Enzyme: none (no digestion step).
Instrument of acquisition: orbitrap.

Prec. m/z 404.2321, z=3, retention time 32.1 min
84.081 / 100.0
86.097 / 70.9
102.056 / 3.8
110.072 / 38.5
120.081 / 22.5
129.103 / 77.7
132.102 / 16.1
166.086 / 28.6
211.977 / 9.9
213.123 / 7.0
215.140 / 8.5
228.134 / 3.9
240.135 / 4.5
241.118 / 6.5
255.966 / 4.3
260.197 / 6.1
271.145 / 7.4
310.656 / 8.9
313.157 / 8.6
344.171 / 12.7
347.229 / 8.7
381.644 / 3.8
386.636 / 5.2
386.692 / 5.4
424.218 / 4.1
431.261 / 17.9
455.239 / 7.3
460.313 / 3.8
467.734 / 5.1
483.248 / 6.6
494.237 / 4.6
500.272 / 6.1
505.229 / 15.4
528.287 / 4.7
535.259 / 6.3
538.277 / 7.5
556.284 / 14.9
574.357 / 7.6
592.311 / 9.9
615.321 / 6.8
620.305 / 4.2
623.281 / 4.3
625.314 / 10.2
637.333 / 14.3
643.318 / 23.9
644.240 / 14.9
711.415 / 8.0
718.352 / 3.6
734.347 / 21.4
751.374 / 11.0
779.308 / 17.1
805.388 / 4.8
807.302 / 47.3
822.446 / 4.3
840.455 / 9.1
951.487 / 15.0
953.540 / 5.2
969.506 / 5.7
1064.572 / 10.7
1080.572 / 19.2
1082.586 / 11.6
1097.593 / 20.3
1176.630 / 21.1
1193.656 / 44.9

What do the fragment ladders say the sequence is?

Precursor (3+) at m/z 404.2321: neutral mass 1209.674 Da.

The y-ion series, read from the C-terminus, with a start of 19.018 (water plus a proton):
y1 132.102: +113.084 = L/I
y2 260.197: +128.095 = K
y3 347.229: +87.032 = S
y4 460.313: +113.084 = L/I
y5 574.357: +114.044 = N
y6 711.415: +137.058 = H
y7 840.455: +129.040 = E
y8 953.540: +113.085 = L/I
y9 1082.586: +129.046 = E
Subtract the last y ion from the whole peptide (MH+): 128.10 = K

Stepping through the b ions from the N-terminus, beginning from a proton (1.007):
b ion 500.272: +499.265 = a gap of unknown composition
b ion 637.333: +137.061 = H
b ion 751.374: +114.041 = N
b ion 951.487: +200.113 = a gap that may be L/I + S, or T + V (this step gives no order)
Subtract the last b ion from the whole peptide (MH+, less water): 241.18 = a gap that may be K + L/I (this step gives no order)

The match is KEIEHNLSKI (calculated mass 1209.672 Da). Telling L from I takes more than these masses.

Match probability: 99%
Peak labels:
- 132.102: y1
- 260.197: y2
- 347.229: y3
- 460.313: y4
- 574.357: y5
- 711.415: y6
- 840.455: y7
- 953.540: y8
- 1082.586: y9
- 500.272: b4
- 637.333: b5
- 751.374: b6
- 951.487: b8
- 822.446: y7-H2O
- 1064.572: y9-H2O
- 240.135: b2-H2O
- 241.118: b2-NH3
- 483.248: b4-NH3
- 620.305: b5-NH3
- 310.656: b5-NH3++
- 734.347: b6-NH3
- 424.218: b7-NH3++
- 467.734: b8-NH3++
- 494.237: IEHN internal
- 84.081: Imm-K-NH3
- 86.097: Imm-L/I
- 102.056: Imm-E
- 110.072: Imm-H